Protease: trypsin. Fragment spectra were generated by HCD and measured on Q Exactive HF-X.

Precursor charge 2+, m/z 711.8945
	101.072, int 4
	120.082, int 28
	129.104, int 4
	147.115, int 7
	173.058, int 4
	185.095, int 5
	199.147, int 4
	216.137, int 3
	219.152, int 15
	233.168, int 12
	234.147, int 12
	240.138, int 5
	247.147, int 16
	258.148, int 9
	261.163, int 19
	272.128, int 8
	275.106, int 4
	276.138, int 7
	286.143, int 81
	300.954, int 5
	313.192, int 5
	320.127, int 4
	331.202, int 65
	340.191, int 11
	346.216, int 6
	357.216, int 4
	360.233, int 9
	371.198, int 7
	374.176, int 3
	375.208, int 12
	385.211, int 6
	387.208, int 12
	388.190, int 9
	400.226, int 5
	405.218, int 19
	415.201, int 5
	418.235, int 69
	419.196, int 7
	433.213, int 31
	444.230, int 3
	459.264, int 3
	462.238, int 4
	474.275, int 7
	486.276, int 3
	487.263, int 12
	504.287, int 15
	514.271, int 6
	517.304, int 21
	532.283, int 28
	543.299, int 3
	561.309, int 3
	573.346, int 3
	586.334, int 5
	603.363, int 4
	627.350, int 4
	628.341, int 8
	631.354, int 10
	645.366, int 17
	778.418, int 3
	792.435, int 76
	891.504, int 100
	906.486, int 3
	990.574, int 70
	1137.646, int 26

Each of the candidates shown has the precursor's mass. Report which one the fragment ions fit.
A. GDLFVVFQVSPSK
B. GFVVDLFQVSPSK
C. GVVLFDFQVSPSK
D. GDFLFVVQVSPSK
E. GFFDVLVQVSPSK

A - GDLFVVFQVSPSK. b and y ion matches: 17 for A, 10 for B, 10 for C, 12 for D and 8 for E.

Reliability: high
Explained peaks: imm. Q at 101.07 | imm. F at 120.08 | y1-H2O at 129.10 | y1 at 147.12 | b2 at 173.06 | int. SP at 185.10 | int. VV at 199.15 | y2-H2O at 216.14 | int. FV-CO at 219.15 | int. LF-CO at 233.17 | y2 at 234.15 | int. FV at 247.15 | a3 at 258.15 | int. LF at 261.16 | int. SPS at 272.13 | int. FQ at 276.14 | b3 at 286.14 | y3-H2O at 313.19 | y3 at 331.20 | int. FVV at 346.22 | int. LFV at 360.23 | int. VSPS at 371.20 | int. VFQ at 375.21 | y4-H2O at 400.23 | a4 at 405.22 | b4-H2O at 415.20 | y4 at 418.24 | b4 at 433.21 | int. FQVS at 462.24 | int. VVFQ at 474.28 | a5 at 504.29 | b5-H2O at 514.27 | y5 at 517.30 | b5 at 532.28 | y6-H2O at 627.35 | y6-NH3 at 628.34 | b6 at 631.35 | y6 at 645.37 | b7 at 778.42 | y7 at 792.44 | y8 at 891.50 | b8 at 906.49 | y9 at 990.57 | y10 at 1137.65